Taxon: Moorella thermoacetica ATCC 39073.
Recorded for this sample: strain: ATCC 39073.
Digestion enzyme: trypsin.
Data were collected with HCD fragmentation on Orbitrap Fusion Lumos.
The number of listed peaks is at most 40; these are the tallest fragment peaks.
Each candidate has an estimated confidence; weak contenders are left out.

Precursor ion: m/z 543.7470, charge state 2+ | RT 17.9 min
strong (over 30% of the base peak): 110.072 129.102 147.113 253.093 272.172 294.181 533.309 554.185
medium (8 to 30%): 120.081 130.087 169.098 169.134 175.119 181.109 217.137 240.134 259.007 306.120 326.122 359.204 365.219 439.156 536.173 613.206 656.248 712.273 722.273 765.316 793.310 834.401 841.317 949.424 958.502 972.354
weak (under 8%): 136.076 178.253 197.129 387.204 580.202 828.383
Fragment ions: 147.113 [y1 +K]; 294.181 [y2 +F]; 365.219 [y3 +A]; 533.309 [y5 +PA]; 834.401 [y8 +ADD]; 949.424 [y9 +D]; 253.093 [b2 +HD]; 439.156 [b4 +AD]; 554.185 [b5 +D]; 326.122 [b6^2 +P]; 722.273 [b7 +A]; 793.310 [b8 +A]; 129.102 [y1-18]; 130.087 [y1-17]; 306.120 [b3-18]; 536.173 [b5-18]; 765.316 [a8]; 169.098 [int(PA)]; 240.134 [int(PAA)]; 387.204 [int(PAAF)]; 110.072 [imm(H)]; 120.081 [imm(F)]
Putative IDs:
- HDADDPAAFK, 99%
PTMs: none; Theoretical neutral mass: 1085.4778 Da; Precursor error: +1.5 ppm; Share of listed intensity explained: 65%; Stretches of unproven order: A3-D4